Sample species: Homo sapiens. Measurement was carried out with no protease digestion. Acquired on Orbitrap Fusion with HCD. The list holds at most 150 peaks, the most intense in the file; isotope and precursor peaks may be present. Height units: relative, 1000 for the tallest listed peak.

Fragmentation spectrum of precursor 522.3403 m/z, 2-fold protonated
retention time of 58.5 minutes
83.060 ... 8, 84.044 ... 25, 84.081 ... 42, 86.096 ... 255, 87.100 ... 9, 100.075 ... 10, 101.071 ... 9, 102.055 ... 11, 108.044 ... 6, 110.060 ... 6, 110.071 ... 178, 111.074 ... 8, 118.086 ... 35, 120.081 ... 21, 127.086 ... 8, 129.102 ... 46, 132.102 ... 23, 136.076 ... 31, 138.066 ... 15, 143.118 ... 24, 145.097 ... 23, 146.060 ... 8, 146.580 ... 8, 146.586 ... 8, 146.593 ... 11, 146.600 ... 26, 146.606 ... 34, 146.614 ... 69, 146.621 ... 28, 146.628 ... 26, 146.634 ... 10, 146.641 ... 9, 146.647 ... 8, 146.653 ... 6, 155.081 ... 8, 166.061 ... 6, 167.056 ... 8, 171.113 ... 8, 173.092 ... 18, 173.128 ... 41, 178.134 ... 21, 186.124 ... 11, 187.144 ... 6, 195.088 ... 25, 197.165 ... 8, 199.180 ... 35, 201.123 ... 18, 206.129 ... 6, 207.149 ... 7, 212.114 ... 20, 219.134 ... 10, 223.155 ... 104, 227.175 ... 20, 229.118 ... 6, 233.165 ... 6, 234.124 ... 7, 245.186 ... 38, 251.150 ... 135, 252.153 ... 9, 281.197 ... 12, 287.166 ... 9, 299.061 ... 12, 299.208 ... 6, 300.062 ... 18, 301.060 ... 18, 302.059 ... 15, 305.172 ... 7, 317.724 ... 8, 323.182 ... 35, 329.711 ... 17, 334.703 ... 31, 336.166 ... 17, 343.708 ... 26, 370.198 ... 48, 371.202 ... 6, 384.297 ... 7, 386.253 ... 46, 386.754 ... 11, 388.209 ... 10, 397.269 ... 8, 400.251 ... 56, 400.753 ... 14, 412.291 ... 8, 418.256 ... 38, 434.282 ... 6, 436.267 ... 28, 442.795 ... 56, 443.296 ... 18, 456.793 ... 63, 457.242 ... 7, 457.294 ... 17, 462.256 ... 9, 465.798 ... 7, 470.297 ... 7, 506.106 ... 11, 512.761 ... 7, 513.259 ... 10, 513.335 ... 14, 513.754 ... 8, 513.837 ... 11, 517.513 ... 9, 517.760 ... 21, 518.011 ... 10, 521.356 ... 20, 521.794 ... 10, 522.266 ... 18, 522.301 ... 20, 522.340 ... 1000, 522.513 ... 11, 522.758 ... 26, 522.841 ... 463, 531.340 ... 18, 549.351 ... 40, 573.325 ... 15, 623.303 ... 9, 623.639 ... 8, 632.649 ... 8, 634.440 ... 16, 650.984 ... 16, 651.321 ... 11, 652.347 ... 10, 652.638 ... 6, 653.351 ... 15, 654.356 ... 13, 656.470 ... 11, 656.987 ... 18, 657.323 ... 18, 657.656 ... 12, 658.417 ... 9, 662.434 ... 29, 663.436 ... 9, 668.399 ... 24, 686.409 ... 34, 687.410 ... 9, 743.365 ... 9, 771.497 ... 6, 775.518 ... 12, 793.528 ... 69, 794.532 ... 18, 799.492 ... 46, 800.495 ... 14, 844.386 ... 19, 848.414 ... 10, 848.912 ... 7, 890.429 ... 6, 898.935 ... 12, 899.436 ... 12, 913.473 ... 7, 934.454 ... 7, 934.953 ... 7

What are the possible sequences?
1) HLHGKLILL: near certain, 99%

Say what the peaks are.
84.081 (immonium K-NH3) | 86.096 (immonium L/I) | 87.100 (immonium L/I isotope) | 110.071 (immonium H) | 111.074 (immonium H isotope) | 132.102 (y1) | 186.124 (internal GK) | 195.088 (internal HG) | 223.155 (a2) | 227.175 (y2-H2O) | 245.186 (y2) | 251.150 (b2) | 252.153 (b2 isotope) | 287.166 (b5^2) | 299.208 (internal GKL) | 323.182 (internal HGK) | 334.703 (b6-H2O^2) | 343.708 (b6^2) | 370.198 (b3-H2O) | 371.202 (b3-H2O isotope) | 388.209 (b3) | 397.269 (y7^2) | 400.251 (b7^2) | 400.753 (b7^2 isotope) | 412.291 (internal GKLI) | 436.267 (internal LHGK) | 456.793 (b8^2) | 457.294 (b8^2 isotope) | 513.335 (p-H2O^2) | 513.837 (p-H2O^2 isotope) | 522.340 (p^2) | 522.841 (p^2 isotope) | 573.325 (b5) | 656.470 (y6) | 658.417 (a6) | 668.399 (b6-H2O) | 686.409 (b6) | 687.410 (b6 isotope) | 771.497 (a7) | 793.528 (y7) | 794.532 (y7 isotope) | 799.492 (b7) | 800.495 (b7 isotope)